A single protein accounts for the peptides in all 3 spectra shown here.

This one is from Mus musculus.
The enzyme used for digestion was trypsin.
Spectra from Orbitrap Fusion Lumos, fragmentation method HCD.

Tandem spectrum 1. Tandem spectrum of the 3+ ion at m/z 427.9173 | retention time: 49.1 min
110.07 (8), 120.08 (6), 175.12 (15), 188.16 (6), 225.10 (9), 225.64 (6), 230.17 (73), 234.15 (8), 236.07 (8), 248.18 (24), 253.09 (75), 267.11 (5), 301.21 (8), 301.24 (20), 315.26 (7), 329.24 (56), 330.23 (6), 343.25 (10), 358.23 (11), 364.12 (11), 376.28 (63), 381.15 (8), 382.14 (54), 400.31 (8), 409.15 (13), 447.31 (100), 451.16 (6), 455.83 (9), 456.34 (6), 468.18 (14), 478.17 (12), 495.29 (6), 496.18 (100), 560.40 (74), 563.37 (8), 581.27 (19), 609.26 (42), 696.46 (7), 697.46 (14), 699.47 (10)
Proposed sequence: DHENIIIAK(tmt) (confidence 99%)
Assignments:
110.07 8 Imm-H
120.08 6 ?
175.12 15 ?
188.16 6 ?
225.10 9 a2
225.64 6 ?
230.17 73 whole tag
234.15 8 ?
236.07 8 ?
248.18 24 ?
253.09 75 b2
267.11 5 int. HE
301.21 8 ?
301.24 20 ?
315.26 7 ?
329.24 56 ?
330.23 6 ?
343.25 10 ?
358.23 11 ?
364.12 11 b3-H2O
376.28 63 y1
381.15 8 int. HEN
382.14 54 b3
400.31 8 ?
409.15 13 ?
447.31 100 y2
451.16 6 ?
455.83 9 ?
456.34 6 ?
468.18 14 a4
478.17 12 b4-H2O
495.29 6 ?
496.18 100 b4
560.40 74 y3
563.37 8 ?
581.27 19 a5
609.26 42 b5
696.46 7 ?
697.46 14 ?
699.47 10 ?

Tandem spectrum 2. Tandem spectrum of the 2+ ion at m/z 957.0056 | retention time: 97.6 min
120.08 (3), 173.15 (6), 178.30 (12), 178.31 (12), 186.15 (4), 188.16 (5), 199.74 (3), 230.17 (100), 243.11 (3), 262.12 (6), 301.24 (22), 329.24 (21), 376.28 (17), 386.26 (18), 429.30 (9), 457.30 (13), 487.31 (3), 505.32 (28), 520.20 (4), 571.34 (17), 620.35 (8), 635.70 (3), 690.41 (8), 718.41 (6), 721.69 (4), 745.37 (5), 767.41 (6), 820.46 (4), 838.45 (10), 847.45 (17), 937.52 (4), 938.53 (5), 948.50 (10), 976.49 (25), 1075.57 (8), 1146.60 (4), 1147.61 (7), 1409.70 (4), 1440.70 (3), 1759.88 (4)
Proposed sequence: (tmt)-VGANFEEVAFDEK(tmt) (confidence 99%)
Assignments:
120.08 3 Imm-F
173.15 6 ?
178.30 12 ?
178.31 12 ?
186.15 4 ?
188.16 5 ?
199.74 3 ?
230.17 100 whole tag
243.11 3 int. GAN
262.12 6 int. NF
301.24 22 a1
329.24 21 b1
376.28 17 y1
386.26 18 b2
429.30 9 a3
457.30 13 b3
487.31 3 y2-H2O
505.32 28 y2
520.20 4 int. NFEE
571.34 17 b4
620.35 8 y3
635.70 3 ?
690.41 8 a5
718.41 6 b5
721.69 4 ?
745.37 5 ?
767.41 6 y4
820.46 4 ?
838.45 10 y5
847.45 17 b6
937.52 4 y6
938.53 5 ?
948.50 10 prec-NH3++
976.49 25 b7
1075.57 8 b8
1146.60 4 b9
1147.61 7 ?
1409.70 4 ?
1440.70 3 ?
1759.88 4 ?

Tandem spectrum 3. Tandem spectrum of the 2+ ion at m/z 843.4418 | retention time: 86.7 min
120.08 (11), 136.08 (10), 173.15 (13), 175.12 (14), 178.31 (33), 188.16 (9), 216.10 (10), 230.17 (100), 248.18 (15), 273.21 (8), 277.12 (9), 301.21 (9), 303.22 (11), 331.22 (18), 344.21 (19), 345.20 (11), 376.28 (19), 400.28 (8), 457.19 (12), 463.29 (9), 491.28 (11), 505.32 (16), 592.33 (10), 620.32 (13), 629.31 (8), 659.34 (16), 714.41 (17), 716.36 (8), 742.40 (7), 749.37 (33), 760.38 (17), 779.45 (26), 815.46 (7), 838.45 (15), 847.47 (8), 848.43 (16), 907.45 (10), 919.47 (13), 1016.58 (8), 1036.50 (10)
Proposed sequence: (tmt)-NFEEVAFDEK(tmt) (confidence 99%)
Assignments:
120.08 11 Imm-F
136.08 10 ?
173.15 13 ?
175.12 14 ?
178.31 33 ?
188.16 9 ?
216.10 10 ?
230.17 100 whole tag
248.18 15 ?
273.21 8 ?
277.12 9 ?
301.21 9 ?
303.22 11 ?
331.22 18 ?
344.21 19 b1
345.20 11 ?
376.28 19 y1
400.28 8 ?
457.19 12 ?
463.29 9 a2
491.28 11 b2
505.32 16 y2
592.33 10 a3
620.32 13 b3
629.31 8 ?
659.34 16 ?
714.41 17 ?
716.36 8 ?
742.40 7 ?
749.37 33 b4
760.38 17 ?
779.45 26 ?
815.46 7 ?
838.45 15 y5
847.47 8 ?
848.43 16 b5
907.45 10 ?
919.47 13 b6
1016.58 8 ?
1036.50 10 ?

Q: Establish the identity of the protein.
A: Protein disulfide-isomerase (P4hb, P09103).

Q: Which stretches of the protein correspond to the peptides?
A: VGANFEEVAFDEK (375-387), NFEEVAFDEK (378-387), DHENIIIAK (418-426).

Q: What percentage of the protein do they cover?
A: 22 of 509 residues; coverage 4%.